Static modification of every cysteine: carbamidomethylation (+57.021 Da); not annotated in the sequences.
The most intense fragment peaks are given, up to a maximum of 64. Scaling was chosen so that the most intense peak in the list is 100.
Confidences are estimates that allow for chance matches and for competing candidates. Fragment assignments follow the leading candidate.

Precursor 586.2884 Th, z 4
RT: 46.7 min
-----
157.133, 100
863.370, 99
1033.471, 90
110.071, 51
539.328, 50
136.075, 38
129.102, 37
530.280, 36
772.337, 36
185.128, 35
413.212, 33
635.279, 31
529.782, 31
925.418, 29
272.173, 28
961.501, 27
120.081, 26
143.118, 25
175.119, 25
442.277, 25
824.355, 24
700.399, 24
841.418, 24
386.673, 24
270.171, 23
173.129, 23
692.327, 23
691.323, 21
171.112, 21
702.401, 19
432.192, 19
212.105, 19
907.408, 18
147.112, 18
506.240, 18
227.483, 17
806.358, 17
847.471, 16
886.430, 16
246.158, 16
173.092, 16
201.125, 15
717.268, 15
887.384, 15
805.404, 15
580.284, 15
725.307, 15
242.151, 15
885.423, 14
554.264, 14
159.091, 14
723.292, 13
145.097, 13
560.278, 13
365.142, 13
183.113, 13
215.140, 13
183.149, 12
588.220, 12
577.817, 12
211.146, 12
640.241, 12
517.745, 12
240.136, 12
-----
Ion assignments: 147.112 -> y_1+, 413.212 -> y_3+, 560.278 -> y_4+, 691.323 -> y_5+, 806.358 -> y_6+, 863.370 -> y_7+, 432.192 -> y_7++, 1033.471 -> y_9+, 185.128 -> b_2+, 725.307 -> b_6+, 925.418 -> b_8+, 129.102 -> y_1-H2O+, 907.408 -> b_8-H2O+, 554.264 -> b_10-H2O++, 157.133 -> a_2+, 242.151 -> int. AIG, 110.071 -> immonium H, 120.081 -> immonium F
Top candidate: ALCNHEVTVTAIGIGDMFHEK (prob. 0.99)
Modifications: only the fixed ones
Chemical formula: C101H160N28O32S2
Calculated monoisotopic mass: 2341.1195 Da
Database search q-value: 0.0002
Organism: Bos taurus
Precursor neutral mass: 2341.124 Da
Order taken from the database: A1-L2, C3-E6, V7-T8, V9-I12, G13-I14, H19-E20
Looks chimeric with: KQELEEILHEMEAR (3+), giving 175.119 -> y_1+, 246.158 -> y_2+, 506.240 -> y_4+, 635.279 -> y_5+, 772.337 -> y_6+, 885.423 -> y_7+

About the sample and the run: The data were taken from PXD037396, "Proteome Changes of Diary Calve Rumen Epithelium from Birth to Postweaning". Species of origin: Bos taurus. Proteolytic enzyme: trypsin. Instrument = Q Exactive HF; fragmentation = HCD.